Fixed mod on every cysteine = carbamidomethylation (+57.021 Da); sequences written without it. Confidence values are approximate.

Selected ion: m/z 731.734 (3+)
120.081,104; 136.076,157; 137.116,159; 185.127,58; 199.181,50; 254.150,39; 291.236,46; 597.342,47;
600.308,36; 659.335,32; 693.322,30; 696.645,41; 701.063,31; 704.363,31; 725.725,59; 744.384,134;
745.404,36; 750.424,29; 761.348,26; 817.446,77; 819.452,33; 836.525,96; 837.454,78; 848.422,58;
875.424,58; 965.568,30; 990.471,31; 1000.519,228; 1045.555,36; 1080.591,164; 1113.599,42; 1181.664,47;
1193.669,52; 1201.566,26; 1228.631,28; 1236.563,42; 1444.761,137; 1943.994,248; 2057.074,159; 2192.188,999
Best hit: K[+8.0142]LGGSLADSYLDEGFLLDK[+8.0142]K[+8.0142] (prob. 90%)
PTMs: a heavy SILAC label on K1, a heavy SILAC label on K19 and a heavy SILAC label on K20
Intensity explained: 48%
Taxon: Homo sapiens
Residues the ladder does not order: G3-D8, G14-D18
Fragment matches:
ion	m/z
imm F	120.081
imm Y	136.076
y1-H2O	137.116
LA internal	185.127
y2	291.236
y10^2	597.342
precursor-H2O^3	725.725
b8	750.424
b9-H2O	819.452
y7	836.525
b9	837.454
y8	965.568
b10	1000.519
y9	1080.591
b11	1113.599
y10	1193.669
b12	1228.631
y18	1943.994
y19	2057.074

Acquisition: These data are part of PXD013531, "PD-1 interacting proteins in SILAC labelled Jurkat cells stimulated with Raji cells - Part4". The specimen is from Homo sapiens. Conditions of this sample: strain: Jurkat T cells with heavy-labelled Raji B cells; material: PD-1-OST affinity-purified complexes from cell lysate; extract: Strep-Tactin affinity purification. Protease for the digest: trypsin. Run on Orbitrap Fusion Lumos. Fragment m/z values are singly charged equivalents where a charge could be assigned, and as recorded otherwise.